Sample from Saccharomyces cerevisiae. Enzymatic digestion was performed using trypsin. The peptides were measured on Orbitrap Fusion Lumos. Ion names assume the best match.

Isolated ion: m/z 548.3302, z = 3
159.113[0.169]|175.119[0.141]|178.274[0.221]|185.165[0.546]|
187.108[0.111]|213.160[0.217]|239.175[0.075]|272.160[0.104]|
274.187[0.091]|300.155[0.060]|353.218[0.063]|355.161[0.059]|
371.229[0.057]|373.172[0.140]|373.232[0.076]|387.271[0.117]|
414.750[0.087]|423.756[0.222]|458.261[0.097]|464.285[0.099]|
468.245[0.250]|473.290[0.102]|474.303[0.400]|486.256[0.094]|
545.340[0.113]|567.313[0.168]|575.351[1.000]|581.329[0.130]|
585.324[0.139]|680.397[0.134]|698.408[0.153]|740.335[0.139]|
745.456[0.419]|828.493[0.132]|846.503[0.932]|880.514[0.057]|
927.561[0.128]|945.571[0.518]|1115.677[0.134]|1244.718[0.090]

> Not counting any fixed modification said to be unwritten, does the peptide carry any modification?
Yes, this peptide has acetylation on K10.

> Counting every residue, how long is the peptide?
15 residues in total.

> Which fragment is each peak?
y5	575.351
y7	846.503
a2	185.165
y8	945.571
y6	745.456
y4	474.303
y7 2+	423.756
b2	213.160
int VS-CO	159.113
b6-H2O	567.313
b7	698.408
y1	175.119
int SVEG	373.172
b6	585.324
b7-H2O	680.397
y10	1115.677
y7-H2O	828.493
y8-H2O	927.561
y3	387.271
int VS	187.108
int TK[Acetyl]	272.160
y8 2+	473.290
y8-H2O 2+	464.285
y2	274.187
y11	1244.718
y7-H2O 2+	414.750
y6 2+	373.232
int VTK[Acetyl]-H2O	353.218
int EGI	300.155
b9-H2O	880.514
int VTK[Acetyl]	371.229

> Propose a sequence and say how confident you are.
1. LVSVEGIVTK[Acetyl]TSLVR, probability 0.99

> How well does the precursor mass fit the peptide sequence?
The calculated m/z is 548.3295, so the error is +1.4 ppm.

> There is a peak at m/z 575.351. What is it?
The peak at m/z 575.351 is y5: the last 5 residues (TSLVR), charge 1+.

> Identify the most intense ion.
The peak at m/z 575.351 is the ion y5, which here means the last 5 residues (TSLVR), charge 1+.

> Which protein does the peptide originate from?
DNA replication licensing factor MCM3 (MCM3, P24279), residues 179 to 193.